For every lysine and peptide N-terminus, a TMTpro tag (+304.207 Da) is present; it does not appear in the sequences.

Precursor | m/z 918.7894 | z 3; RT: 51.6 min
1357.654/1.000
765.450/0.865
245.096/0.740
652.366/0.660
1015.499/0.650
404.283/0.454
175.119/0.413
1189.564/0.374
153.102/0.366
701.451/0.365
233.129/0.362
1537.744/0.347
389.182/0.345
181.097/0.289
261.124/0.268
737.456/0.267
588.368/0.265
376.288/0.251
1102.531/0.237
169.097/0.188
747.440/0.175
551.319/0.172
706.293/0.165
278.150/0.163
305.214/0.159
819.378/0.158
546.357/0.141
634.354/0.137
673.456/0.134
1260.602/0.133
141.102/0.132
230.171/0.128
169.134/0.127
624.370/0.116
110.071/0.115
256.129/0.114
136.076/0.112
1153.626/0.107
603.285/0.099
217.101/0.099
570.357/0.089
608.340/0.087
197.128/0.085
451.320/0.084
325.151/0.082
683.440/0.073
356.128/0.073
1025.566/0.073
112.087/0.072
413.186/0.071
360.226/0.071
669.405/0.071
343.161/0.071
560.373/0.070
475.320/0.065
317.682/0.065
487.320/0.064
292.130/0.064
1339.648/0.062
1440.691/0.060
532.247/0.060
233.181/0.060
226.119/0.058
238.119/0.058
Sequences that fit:
1) VM(ox)TIPYQPM(ox)PASSPVICAGGQDR	very strong
Elemental formula: C112[13C]7H193N29[15N]2O37S3
Precursor error: -1.7 ppm
Intensity explained: 83%
Cleavages seen: 17 of 22
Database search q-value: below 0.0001
Source protein: Poly(rC)-binding protein 1 (PCBP1, Q15365)
Residues the ladder does not order: P5-Y6, P8-M9, P14-V15, G20-D22
Identified fragments:
1357.654 → y14
765.450 → b4
245.096 → int. PM(ox)
652.366 → b3
1015.499 → y10
404.283 → b1
175.119 → y1
1189.564 → y12
701.451 → b4-CH4SO
233.129 → int. PY-CO
1537.744 → y16-CH4SO
389.182 → int. PYQ
261.124 → int. PY
737.456 → a4
588.368 → b3-CH4SO
376.288 → a1
1102.531 → y11
169.097 → int. PA
747.440 → b4-H2O
551.319 → b2
706.293 → y7
305.214 → whole tag
819.378 → y8
634.354 → b3-H2O
1260.602 → y13
141.102 → int. PA-CO
169.134 → int. PV-CO
624.370 → a3
256.129 → int. PAS
136.076 → imm(Y)
1153.626 → b7
603.285 → y6
217.101 → int. IC
197.128 → int. PV
1025.566 → b6
112.087 → imm(R-NH3)
413.186 → int. PM(ox)PA
343.161 → int. PASS
487.320 → b2-CH4SO
292.130 → int. YQ
1339.648 → y14-H2O
1440.691 → y15-CH4SO
532.247 → y5
226.119 → int. QP
238.119 → y4++

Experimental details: Sample origin: Homo sapiens. Digestion enzyme: trypsin. The mass spectrometer used was Orbitrap Exploris 480, with HCD as the fragmentation method.